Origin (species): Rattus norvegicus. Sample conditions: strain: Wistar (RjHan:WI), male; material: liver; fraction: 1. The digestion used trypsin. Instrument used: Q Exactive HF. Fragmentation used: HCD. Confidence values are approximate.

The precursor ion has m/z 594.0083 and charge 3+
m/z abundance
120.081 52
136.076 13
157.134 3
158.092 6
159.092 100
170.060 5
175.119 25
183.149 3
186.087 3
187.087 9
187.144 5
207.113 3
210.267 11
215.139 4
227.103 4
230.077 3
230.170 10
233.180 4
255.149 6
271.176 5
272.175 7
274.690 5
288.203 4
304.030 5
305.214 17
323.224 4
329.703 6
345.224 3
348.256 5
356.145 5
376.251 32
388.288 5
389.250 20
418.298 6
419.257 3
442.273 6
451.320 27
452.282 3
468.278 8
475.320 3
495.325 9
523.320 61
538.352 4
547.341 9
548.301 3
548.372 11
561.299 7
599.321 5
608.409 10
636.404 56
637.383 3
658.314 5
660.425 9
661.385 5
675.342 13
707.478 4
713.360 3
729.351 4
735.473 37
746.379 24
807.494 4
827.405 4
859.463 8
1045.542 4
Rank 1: [TMTpro]-AFIVWLANGDTLR (0.99)
Mods: a TMTpro tag on the N-terminus; Formula: C77[13C]7H131N19[15N]2O21; Neutral mass: 1779.003 Da; Residues whose order the peaks leave open: G9-D10
What each peak is: 120.08 -> imm F | 158.09 -> y1-NH3 | 159.09 -> imm W | 175.12 -> y1 | 186.09 -> int. AN | 187.14 -> int. TL-CO | 215.14 -> int. TL | 271.18 -> y2-NH3 | 288.20 -> y2 | 305.21 -> cleaved tag | 348.26 -> a1 | 376.25 -> b1 | 389.25 -> y3 | 495.33 -> a2 | 523.32 -> b2 | 561.30 -> y5 | 608.41 -> a3 | 636.40 -> b3 | 658.31 -> y6-NH3 | 675.34 -> y6 | 707.48 -> a4 | 729.35 -> y7-NH3 | 735.47 -> b4 | 746.38 -> y7 | 859.46 -> y8 | 1045.54 -> y9